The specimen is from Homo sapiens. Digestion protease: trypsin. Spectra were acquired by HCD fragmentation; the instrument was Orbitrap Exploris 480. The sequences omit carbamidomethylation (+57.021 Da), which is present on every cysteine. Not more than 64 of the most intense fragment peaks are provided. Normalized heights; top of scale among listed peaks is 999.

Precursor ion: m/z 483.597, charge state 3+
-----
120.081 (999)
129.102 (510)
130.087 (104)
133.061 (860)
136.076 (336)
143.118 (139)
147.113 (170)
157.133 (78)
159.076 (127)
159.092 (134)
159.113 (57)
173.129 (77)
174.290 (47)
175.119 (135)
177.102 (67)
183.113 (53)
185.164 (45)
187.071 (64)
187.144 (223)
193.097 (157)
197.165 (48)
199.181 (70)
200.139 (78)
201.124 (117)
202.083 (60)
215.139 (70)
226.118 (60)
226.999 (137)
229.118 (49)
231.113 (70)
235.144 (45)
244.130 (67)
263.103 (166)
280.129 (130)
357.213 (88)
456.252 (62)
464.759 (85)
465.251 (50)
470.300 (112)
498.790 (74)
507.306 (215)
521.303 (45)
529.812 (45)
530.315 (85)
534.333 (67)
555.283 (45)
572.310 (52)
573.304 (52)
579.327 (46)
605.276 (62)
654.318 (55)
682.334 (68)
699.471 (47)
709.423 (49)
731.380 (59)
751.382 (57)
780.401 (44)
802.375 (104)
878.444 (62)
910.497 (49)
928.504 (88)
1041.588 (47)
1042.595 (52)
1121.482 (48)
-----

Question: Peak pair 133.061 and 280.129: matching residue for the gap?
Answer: The gap equals 147.068 and corresponds to phenylalanine (F), which has a residue mass of 147.068.

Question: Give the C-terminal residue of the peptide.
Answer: N, that is, asparagine.

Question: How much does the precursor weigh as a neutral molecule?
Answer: 1447.769 Da. Working: subtract the proton mass 1.00728 from the m/z, then multiply by 3.

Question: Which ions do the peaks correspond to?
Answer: y1 +N 133.06, y2 +F 280.13, b2 +KD 244.13, b3 +I 357.21, b4 +L 470.30, b8 928.50, b8²⁺ 464.76, b9 +I 1041.59, b9²⁺ 521.30, y2-NH3 263.10, b2-H2O 226.12, b6-H2O 709.42, b8-H2O 910.50, b8-NH3²⁺ 456.25, immonium F 120.08, b9+i 1042.60

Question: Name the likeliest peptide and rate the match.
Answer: KDILKESNIQFN 99%

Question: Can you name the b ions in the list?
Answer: b2, b3, b4, b8 and b9.